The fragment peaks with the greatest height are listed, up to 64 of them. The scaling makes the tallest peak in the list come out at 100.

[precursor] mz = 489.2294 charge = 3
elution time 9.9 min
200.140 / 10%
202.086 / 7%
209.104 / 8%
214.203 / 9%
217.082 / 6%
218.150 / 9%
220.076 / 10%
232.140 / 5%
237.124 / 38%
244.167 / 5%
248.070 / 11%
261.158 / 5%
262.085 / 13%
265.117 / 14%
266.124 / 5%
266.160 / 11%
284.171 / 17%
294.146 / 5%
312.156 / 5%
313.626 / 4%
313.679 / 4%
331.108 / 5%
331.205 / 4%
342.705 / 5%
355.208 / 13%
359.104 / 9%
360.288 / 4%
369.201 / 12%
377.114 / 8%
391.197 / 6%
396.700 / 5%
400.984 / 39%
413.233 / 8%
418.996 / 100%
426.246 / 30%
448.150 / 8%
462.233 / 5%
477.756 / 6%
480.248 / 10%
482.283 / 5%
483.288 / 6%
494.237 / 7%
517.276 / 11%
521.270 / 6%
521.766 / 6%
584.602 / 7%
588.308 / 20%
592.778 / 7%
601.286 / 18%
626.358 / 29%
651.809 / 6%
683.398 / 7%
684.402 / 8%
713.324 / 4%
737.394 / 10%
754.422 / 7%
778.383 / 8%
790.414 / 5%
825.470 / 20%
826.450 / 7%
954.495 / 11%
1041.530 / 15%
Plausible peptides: {"YTC[+57.0215]SEAQK[+72.0211]AAHK": "probable, 90%"}
Modifications: carbamidomethylation on C3 and lactylation on K8
Calculated mass: 1464.6667 Da
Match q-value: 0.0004
Taxon: Homo sapiens
Observed mass: 1464.666 Da
Order not fixed by the main ion series: H11-K12
Interpreted peaks:
200.140 / 10% unknown
202.086 / 7% unknown
209.104 / 8% unknown
214.203 / 9% unknown
217.082 / 6% unknown
218.150 / 9% unknown
220.076 / 10% unknown
232.140 / 5% unknown
237.124 / 38% a2
244.167 / 5% unknown
248.070 / 11% unknown
261.158 / 5% unknown
262.085 / 13% unknown
265.117 / 14% b2
266.124 / 5% unknown
266.160 / 11% y2-H2O
284.171 / 17% y2
294.146 / 5% unknown
312.156 / 5% unknown
313.626 / 4% unknown
313.679 / 4% y5++
331.108 / 5% unknown
331.205 / 4% unknown
342.705 / 5% unknown
355.208 / 13% y3
359.104 / 9% internal-C[+57.0215]SE-H2O
360.288 / 4% unknown
369.201 / 12% y6-NH3++
377.114 / 8% internal-C[+57.0215]SE
391.197 / 6% unknown
396.700 / 5% unknown
400.984 / 39% unknown
413.233 / 8% y7++
418.996 / 100% unknown
426.246 / 30% y4
448.150 / 8% internal-C[+57.0215]SEA
462.233 / 5% unknown
477.756 / 6% y8++
480.248 / 10% unknown
482.283 / 5% unknown
483.288 / 6% unknown
494.237 / 7% unknown
517.276 / 11% unknown
521.270 / 6% y9++
521.766 / 6% unknown
584.602 / 7% unknown
588.308 / 20% unknown
592.778 / 7% y10-NH3++
601.286 / 18% y10++
626.358 / 29% y5
651.809 / 6% y11++
683.398 / 7% unknown
684.402 / 8% unknown
713.324 / 4% unknown
737.394 / 10% y6-NH3
754.422 / 7% y6
778.383 / 8% unknown
790.414 / 5% unknown
825.470 / 20% y7
826.450 / 7% unknown
954.495 / 11% y8
1041.530 / 15% y9

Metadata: The sample derives from Homo sapiens. The digest was prepared with trypsin. Instrument used: Q Exactive HF. Fragmentation used: HCD.